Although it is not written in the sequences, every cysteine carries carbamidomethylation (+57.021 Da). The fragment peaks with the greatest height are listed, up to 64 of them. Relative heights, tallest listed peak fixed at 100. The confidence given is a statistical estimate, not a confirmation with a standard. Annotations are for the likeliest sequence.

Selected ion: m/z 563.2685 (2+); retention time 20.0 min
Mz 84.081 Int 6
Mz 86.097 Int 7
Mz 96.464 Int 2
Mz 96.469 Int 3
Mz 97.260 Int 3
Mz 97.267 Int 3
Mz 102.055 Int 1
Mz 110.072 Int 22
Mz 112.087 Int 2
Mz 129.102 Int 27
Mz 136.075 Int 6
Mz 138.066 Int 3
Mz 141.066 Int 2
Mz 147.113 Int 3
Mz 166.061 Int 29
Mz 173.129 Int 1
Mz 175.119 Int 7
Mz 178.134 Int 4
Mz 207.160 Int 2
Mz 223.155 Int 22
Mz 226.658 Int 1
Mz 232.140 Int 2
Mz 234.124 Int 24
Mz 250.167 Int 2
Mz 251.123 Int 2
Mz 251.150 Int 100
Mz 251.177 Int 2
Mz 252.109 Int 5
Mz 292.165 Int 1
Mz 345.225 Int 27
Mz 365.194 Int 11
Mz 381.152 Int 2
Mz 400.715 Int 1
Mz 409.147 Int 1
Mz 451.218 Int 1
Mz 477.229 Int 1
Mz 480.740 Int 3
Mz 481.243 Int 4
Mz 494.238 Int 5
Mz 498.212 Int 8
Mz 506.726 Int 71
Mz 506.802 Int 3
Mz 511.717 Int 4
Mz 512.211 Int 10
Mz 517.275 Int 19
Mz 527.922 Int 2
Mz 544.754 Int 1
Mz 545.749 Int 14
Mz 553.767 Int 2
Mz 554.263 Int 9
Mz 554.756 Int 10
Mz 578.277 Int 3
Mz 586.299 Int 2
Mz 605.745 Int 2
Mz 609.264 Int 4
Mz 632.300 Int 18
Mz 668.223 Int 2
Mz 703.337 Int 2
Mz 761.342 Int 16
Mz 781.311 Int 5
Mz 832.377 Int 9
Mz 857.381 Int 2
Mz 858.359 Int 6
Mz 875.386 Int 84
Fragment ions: 175.119 [y1]; 232.140 [y2]; 345.225 [y3]; 517.275 [y5]; 632.300 [y6]; 761.342 [y7]; 875.386 [y8]; 506.726 [y9++]; 251.150 [b2]; 365.194 [b3]; 494.238 [b4]; 609.264 [b5]; 781.311 [b7]; 857.381 [y8-H2O]; 858.359 [y8-NH3]; 498.212 [y9-NH3++]; 223.155 [a2]; 554.263 [precursor-H2O++]; 554.756 [precursor-NH3++]; 252.109 [int. HN]; 381.152 [int. HNE]; 86.097 [imm(L/I)]; 102.055 [imm(E)]; 110.072 [imm(H)]; 112.087 [imm(R-NH3)]
Potential peptides:
1. LHNEN(+0.98)GDLGR: 99%
Elemental formula: C45H72N16O18
Protein: Unc-54 (WBGene00117763, A0A2A6B7G8)
Protein's organism: Pristionchus pacificus
Precursor neutral mass: 1124.522 Da
Order taken from the database: G6-D7

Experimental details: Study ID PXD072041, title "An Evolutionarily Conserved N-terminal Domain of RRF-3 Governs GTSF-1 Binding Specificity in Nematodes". The study covers Caenorhabditis briggsae and Pristionchus pacificus. Conditions of this sample: material: whole animals (gravid adults); genotype: wild type; treatment: IgG control (rabbit IgG); time: adult; extract: immunoprecipitation. Enzymatic digestion was performed using trypsin. Which instrument and fragmentation? Q Exactive Plus and HCD.